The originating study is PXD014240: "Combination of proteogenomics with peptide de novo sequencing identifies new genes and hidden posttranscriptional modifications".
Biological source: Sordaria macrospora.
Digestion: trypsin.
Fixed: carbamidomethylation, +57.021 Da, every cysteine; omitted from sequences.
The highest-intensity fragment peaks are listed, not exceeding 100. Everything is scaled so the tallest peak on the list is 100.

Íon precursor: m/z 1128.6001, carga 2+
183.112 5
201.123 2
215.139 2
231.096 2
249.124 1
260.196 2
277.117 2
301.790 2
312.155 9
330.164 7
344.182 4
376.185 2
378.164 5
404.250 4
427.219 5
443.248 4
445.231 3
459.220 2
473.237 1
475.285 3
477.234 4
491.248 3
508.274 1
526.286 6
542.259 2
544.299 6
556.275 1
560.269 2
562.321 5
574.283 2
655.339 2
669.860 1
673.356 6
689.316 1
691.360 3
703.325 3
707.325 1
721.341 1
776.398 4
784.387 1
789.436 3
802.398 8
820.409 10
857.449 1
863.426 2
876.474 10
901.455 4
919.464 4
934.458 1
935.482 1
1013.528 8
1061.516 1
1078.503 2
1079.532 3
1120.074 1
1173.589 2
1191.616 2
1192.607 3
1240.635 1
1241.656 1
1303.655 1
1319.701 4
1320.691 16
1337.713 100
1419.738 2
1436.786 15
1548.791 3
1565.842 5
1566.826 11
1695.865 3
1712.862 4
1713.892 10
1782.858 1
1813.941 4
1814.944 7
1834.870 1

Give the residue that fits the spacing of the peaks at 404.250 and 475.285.
Measured gap 71.035 versus residue mass 71.037: a match to alanine (A).

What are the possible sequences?
VTELTFEVPLNHSNLSAGSLK
P(correct): 99%

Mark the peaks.
1337.713: y(13)+, 1320.691: y(13)-NH3+, 1436.786: y(14)+, 820.409: b(7)+, 876.474: y(9)+, 312.155: b(3)-H2O+, 1013.528: y(10)+, 802.398: b(7)-H2O+, 1814.944: y(17)+ 13C, 330.164: b(3)+, 526.286: b(5)-H2O+, 673.356: b(6)-H2O+, 544.299: b(5)+, 183.112: b(2)-H2O+, 562.321: y(6)+, 378.164: int(TFE), 1565.842: y(15)+, 901.455: b(8)-H2O+, 344.182: int(TEL), 404.250: y(4)+, 1813.941: y(17)+, 443.248: b(4)+, 919.464: b(8)+, 477.234: int(TFEV), 1319.701: y(13)-H2O+, 691.360: b(6)+, 1695.865: y(16)-NH3+, 789.436: y(8)+, 445.231: int(TELT), 1548.791: y(15)-NH3+, 475.285: y(5)+, 491.248: int(ELTF), 201.123: b(2)+, 277.117: int(FE), 1419.738: y(14)-NH3+, 231.096: int(TE), 260.196: y(2)+, 376.185: int(FEV), 215.139: int(LT), 249.124: int(TF), 1120.074: precursor-NH3++, 473.237: int(FEVP)

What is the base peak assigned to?
That's y(13)+ at m/z 1337.713, in other words the last 13 residues (PLNHSNLSAGSLK), charge 1+.

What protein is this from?
AB hydrolase-1 domain-containing protein (SMACR_00373, A0A8S8ZJ94), residues 26 to 46.

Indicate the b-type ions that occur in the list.
b2, b3, b4, b5, b6, b7 and b8.